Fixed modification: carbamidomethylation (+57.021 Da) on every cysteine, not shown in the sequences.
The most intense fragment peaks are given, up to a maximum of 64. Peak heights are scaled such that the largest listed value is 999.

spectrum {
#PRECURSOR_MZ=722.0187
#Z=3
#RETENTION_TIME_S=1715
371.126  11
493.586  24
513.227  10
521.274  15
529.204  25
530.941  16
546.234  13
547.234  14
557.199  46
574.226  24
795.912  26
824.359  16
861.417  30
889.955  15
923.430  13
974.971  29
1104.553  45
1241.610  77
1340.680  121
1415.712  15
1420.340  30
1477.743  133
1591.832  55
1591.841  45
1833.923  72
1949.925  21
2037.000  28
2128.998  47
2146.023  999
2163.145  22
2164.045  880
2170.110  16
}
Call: QSDGWIHVHSRPNEGAAFR (confidence 99%)
Mods: none
Formula: C94H138N32O28
Monoisotopic mass: 2163.0358 Da
Precursor error: -0.7 ppm
Cleavages seen: 9 of 18
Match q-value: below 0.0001
Stretches of unproven order: Q1-S2, G4-W5, S10-R11, P12-E14, G15-R19
Fragment annotation: 371.13 b4-NH3, 521.27 y5, 557.20 b5-NH3, 574.23 b5, 795.91 y14++, 824.36 b7, 861.42 y8, 923.43 b8, 974.97 y17++, 1104.55 y10, 1241.61 y11, 1340.68 y12, 1477.74 y13, 1833.92 y16, 2164.05 prec

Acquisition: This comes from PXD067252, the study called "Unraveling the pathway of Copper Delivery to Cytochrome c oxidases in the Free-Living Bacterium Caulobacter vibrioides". Species of origin: Caulobacter vibrioides NA1000. Experimental condition: strain: NA1000; material: whole cells. Proteins were digested with trypsin. Note that the instrument was timsTOF Pro.